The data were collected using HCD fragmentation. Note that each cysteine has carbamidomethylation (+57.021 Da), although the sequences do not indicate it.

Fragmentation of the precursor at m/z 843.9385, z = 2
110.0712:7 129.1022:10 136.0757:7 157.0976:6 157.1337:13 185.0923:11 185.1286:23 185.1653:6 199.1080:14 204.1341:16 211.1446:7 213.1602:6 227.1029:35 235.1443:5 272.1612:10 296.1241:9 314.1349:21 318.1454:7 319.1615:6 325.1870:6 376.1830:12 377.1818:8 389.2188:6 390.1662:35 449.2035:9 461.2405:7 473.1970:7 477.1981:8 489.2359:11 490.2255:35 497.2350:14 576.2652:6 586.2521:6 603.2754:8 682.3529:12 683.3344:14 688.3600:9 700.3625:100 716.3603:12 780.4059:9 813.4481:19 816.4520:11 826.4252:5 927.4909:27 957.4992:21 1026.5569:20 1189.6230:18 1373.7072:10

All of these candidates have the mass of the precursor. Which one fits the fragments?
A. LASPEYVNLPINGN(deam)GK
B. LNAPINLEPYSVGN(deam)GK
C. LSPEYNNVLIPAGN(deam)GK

A.

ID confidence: 99%
Annotated peaks:
129.1022 → y1-H2O
136.0757 → imm. Y
157.0976 → internal-SP-CO
157.1337 → a2
185.0923 → internal-SP
185.1286 → b2
199.1080 → internal-PE-CO
204.1341 → y2
211.1446 → internal-LP
227.1029 → internal-PE
272.1612 → b3
296.1241 → internal-SPE-H2O
314.1349 → internal-SPE
319.1615 → y3
325.1870 → internal-NLP
376.1830 → y4
377.1818 → internal-YVN
390.1662 → internal-PEY
473.1970 → y5-NH3
477.1981 → internal-SPEY
489.2359 → internal-PEYV
490.2255 → y5
497.2350 → internal-PINGN(deam)
603.2754 → internal-PEYVN
683.3344 → y7-NH3
700.3625 → y7
716.3603 → internal-PEYVNL
813.4481 → y8
927.4909 → y9
1026.5569 → y10
1189.6230 → y11